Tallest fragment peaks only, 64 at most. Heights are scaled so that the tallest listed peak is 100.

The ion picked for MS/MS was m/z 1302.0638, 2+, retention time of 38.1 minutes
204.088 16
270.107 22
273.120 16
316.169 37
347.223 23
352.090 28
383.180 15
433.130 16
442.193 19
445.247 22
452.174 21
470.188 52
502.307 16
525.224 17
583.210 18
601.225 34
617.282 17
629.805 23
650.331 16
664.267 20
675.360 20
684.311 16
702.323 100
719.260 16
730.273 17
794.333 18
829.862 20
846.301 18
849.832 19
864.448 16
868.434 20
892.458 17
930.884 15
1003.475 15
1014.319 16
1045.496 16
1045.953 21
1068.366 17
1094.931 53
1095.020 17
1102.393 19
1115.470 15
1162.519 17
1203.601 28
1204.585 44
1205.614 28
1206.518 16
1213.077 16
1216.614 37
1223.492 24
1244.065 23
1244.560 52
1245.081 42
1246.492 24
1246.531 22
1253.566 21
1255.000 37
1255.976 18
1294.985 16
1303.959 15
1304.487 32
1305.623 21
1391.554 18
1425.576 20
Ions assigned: 702.323 y6; 664.267 y11²⁺; 1094.931 y19²⁺; 316.169 b3; 684.311 y6-H2O; 1045.953 y19-H3PO4²⁺; 1162.519 b11-NH3; 629.805 b12-H2O²⁺
Call: AMIVPSSPSKT(ph)PEEVST(ph)PAEEEK
Chance of being right: 30%
Also possible: AMIVPSSPSKT(ph)PEEVS(ph)TPAEEEK, 15%; other, 55%
Too few site-determining ions to place the modification firmly.
Measured neutral mass: 2602.113 Da

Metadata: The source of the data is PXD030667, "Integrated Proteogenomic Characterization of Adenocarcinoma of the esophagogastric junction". Species of origin: Homo sapiens. Enzyme: trypsin. Run on autoflex.